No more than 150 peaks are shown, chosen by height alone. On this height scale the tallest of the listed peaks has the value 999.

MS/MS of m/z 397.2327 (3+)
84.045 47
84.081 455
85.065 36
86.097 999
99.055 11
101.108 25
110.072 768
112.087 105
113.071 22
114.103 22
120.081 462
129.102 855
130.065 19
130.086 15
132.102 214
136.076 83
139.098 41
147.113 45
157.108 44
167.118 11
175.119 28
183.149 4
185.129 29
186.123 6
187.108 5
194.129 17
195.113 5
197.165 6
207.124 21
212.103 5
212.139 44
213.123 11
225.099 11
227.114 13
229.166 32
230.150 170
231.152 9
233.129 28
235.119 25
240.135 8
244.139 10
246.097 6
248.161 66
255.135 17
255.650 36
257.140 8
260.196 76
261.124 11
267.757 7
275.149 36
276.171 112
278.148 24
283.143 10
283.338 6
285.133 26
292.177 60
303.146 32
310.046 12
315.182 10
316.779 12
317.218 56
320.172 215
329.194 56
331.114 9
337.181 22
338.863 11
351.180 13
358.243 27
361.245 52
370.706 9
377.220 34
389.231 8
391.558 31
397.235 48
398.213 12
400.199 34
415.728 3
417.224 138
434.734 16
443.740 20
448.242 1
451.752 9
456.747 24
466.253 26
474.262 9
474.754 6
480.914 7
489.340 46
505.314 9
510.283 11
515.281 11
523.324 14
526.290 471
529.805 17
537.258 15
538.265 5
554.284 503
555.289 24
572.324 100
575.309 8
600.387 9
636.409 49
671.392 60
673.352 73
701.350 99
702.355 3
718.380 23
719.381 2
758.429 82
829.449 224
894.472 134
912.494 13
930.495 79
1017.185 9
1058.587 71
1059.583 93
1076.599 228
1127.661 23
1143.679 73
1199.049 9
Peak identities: 132.102 = y1; 260.196 = y2; 361.245 = y3; 489.340 = y4; 636.409 = y5; 320.172 = b2; 417.224 = b3; 554.284 = b4; 701.350 = b5; 351.180 = b5^2; 829.449 = b6; 930.495 = b7; 1058.587 = b8; 303.146 = b2-NH3; 400.199 = b3-NH3; 537.258 = b4-NH3; 456.747 = b7-H2O^2; 292.177 = a2; 389.231 = a3; 526.290 = a4; 391.558 = precursor-NH3^3; 397.235 = precursor^3; 207.124 = int(PH-CO); 212.139 = int(KT-H2O); 230.150 = int(KT); 233.129 = int(YP-CO); 235.119 = int(PH); 257.140 = int(HF-CO); 261.124 = int(YP); 276.171 = int(FK); 285.133 = int(HF); 358.243 = int(KTK); 377.220 = int(FKT); 505.314 = int(FKTK); 510.283 = int(PHFK); 84.081 = immonium K-NH3; 86.097 = immonium L/I; 101.108 = immonium K; 110.072 = immonium H; 112.087 = immonium R-NH3; 120.081 = immonium F; 136.076 = immonium Y; 231.152 = int(KT)+i; 538.265 = b4-NH3+i; 555.289 = b4+i; 702.355 = b5+i; 1059.583 = b8+i
Candidate: RYPHFKTKI
Conf.: 99%
Molecular formula: C57H88N16O12; Precursor error: -0.4 ppm; Explained intensity: 69%; Bond coverage: 7 of 8; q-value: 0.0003; Source protein: Epoxide hydrolase 1 (EPHX1, P07099); Position in protein: 112-120; Organism: Homo sapiens; Order taken from the database: R1-Y2

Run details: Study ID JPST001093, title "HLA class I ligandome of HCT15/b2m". The sample was obtained from Homo sapiens. No protease was used to prepare these peptides. Acquired on Q Exactive.